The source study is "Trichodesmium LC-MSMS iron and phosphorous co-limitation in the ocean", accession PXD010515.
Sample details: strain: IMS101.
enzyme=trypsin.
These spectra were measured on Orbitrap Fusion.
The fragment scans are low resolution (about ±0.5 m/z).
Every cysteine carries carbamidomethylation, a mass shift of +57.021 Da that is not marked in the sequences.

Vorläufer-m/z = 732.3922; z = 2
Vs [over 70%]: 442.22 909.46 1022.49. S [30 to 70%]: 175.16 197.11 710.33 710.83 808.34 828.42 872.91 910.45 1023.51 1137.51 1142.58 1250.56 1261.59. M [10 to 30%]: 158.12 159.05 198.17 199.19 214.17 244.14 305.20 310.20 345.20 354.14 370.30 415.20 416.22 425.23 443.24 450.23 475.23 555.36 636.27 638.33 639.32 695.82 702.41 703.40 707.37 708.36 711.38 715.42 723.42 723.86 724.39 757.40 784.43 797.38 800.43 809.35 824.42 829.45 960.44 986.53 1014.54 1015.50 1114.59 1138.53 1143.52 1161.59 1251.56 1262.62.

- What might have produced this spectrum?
  GRLDITTAWQFR 99%

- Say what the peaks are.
  158.12 -> y1-NH3, 159.05 -> imm(W), 175.16 -> y1, 197.11 -> b2-NH3, 214.17 -> b2, 305.20 -> y2-NH3, 310.20 -> b3-NH3, 425.23 -> b4-NH3, 442.22 -> b4, 443.24 -> b4 iso1, 450.23 -> y3, 555.36 -> b5, 636.27 -> y4, 638.33 -> b6-H2O, 707.37 -> y5, 708.36 -> y5 iso1, 723.42 -> precursor-H2O++, 757.40 -> b7, 800.43 -> a8, 808.34 -> y6, 809.35 -> y6 iso1, 828.42 -> b8, 829.45 -> b8 iso1, 909.46 -> y7, 910.45 -> y7 iso1, 986.53 -> a9, 1014.54 -> b9, 1015.50 -> b9 iso1, 1022.49 -> y8, 1023.51 -> y8 iso1, 1114.59 -> a10, 1137.51 -> y9, 1138.53 -> y9 iso1, 1142.58 -> b10, 1143.52 -> b10 iso1, 1250.56 -> y10, 1251.56 -> y10 iso1

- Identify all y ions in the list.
  y1, y3, y4, y5, y6, y7, y8, y9 and y10.